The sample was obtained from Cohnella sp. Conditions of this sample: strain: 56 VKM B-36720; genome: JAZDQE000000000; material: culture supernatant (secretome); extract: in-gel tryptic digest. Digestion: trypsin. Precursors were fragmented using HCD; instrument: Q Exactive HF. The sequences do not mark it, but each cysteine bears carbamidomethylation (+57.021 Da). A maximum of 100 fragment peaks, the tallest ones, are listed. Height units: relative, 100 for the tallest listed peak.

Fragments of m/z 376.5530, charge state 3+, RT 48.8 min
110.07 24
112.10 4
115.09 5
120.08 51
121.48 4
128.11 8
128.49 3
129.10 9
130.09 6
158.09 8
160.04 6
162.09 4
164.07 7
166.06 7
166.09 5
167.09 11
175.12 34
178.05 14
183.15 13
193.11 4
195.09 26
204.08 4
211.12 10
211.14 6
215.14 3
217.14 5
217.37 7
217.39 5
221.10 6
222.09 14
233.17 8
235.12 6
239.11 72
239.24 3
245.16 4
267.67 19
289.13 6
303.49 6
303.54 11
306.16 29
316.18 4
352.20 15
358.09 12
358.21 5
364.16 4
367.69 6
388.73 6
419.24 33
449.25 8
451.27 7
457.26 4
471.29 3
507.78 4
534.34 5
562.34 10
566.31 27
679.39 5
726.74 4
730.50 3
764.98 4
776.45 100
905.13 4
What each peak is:
y1 +R: 175.12
y2 +M: 306.16
y3 +L: 419.24
y4 +F: 566.31
y5 +L: 679.39
y6 +P: 776.45
y6 2+: 388.73
y7 2+ +H: 457.26
y8 2+ +T: 507.78
b2 +LT: 215.14
b3 +H: 352.20
b4 +P: 449.25
b5 +L: 562.34
y1-NH3: 158.09
y2-NH3: 289.13
a5: 534.34
int. PL-CO: 183.15
int. TH-CO: 211.12
int. PL: 211.14
int. TH-H2O: 221.10
int. HP: 235.12
int. TH: 239.11
int. PLF: 358.21
imm(H): 110.07
imm(F): 120.08
Top candidate: LTHPLFLMR (99%)
Mods: none; Calculated monoisotopic mass: 1126.6321 Da; Error: +4.5 ppm; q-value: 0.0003; Order not shown by the fragments: none